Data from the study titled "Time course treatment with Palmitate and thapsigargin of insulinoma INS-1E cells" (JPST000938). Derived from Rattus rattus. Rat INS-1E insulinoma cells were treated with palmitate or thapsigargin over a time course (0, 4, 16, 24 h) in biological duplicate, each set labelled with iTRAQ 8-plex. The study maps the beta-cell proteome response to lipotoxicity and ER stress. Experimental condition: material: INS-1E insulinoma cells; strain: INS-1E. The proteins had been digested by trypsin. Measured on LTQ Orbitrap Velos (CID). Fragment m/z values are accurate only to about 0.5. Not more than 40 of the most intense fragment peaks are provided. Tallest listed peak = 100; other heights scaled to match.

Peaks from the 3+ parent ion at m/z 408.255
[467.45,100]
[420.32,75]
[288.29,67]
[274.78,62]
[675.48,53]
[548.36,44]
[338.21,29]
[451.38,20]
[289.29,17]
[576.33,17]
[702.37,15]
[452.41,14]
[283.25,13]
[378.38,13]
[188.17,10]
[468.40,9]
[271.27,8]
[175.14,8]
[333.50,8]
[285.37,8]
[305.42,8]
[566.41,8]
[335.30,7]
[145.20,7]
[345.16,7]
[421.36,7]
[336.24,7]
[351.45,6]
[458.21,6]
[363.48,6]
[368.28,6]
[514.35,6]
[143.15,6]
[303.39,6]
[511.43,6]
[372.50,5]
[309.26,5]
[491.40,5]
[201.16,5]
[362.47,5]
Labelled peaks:
175.14: y1
288.29: y2
274.78: y4^2
420.32: b1
576.33: b2
675.48: b3
338.21: b3^2
271.27: y2-NH3
548.36: y4 or a2
421.36: b1 M+1
Shortlist:
- [iTRAQ8plex]-DRVIFLR - fair
Precursor neutral mass: 1221.743 Da